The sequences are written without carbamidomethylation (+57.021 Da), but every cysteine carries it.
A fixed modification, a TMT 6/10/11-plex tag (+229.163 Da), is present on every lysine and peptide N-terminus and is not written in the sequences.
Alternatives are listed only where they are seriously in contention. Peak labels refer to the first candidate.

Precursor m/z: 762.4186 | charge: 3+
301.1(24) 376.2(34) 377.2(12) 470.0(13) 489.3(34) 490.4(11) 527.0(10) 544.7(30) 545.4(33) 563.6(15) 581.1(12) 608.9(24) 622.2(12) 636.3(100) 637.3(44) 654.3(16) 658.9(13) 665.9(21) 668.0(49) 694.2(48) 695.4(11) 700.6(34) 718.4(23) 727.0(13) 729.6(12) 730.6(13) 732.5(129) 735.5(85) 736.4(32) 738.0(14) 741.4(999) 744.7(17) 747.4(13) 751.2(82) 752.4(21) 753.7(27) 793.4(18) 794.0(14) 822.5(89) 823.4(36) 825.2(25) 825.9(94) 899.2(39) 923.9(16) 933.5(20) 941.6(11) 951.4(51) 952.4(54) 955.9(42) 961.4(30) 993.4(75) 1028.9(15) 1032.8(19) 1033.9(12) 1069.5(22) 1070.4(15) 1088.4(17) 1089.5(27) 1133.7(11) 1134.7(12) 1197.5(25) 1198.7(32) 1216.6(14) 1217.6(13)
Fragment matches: 489.3 (y2); 636.3 (y3); 751.2 (y4); 822.5 (y5); 951.4 (y6); 544.7 (y7^2); 608.9 (y9^2); 301.1 (b1); 545.4 (b3); 1069.5 (b8); 1197.5 (b10); 668.0 (b11^2); 732.5 (b12^2); 825.9 (b14^2); 899.2 (b15^2); 933.5 (y6-H2O); 1198.7 (y9-H2O); 741.4 (b5-NH3); 490.4 (y2 iso1); 637.3 (y3 iso1); 823.4 (y5 iso1); 1070.4 (b8 iso1)
Ranking: {"APM(+15.99)VNPTLGAHEADFLK": "secure"}
Formula: C97[13C]8H167N23[15N]2O29S
Share of listed intensity explained: 68%
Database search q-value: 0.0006
Measured neutral mass: 2284.234 Da
Residues the ladder does not order: P2-M3, V4-L8, G9-A10, L16-K17

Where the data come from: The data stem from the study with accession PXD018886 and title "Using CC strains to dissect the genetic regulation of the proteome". Organism(s): Mus musculus. Liver proteomes from male and female mice of 58 Collaborative Cross inbred strains were profiled to study genetic and sex regulation of protein abundance and map protein QTLs. Samples were multiplexed in twelve TMT11plex sets with a pooled reference channel, each fractionated before LC-MS/MS. Experimental condition: material: liver; strain: Collaborative Cross inbred strains (mixed); mixed: 10 Collaborative Cross mice of both sexes plus pooled reference channel. The proteins were cleaved with trypsin. Instrument: Orbitrap Fusion Lumos, CID. Expect fragment mass errors of up to 0.5 m/z.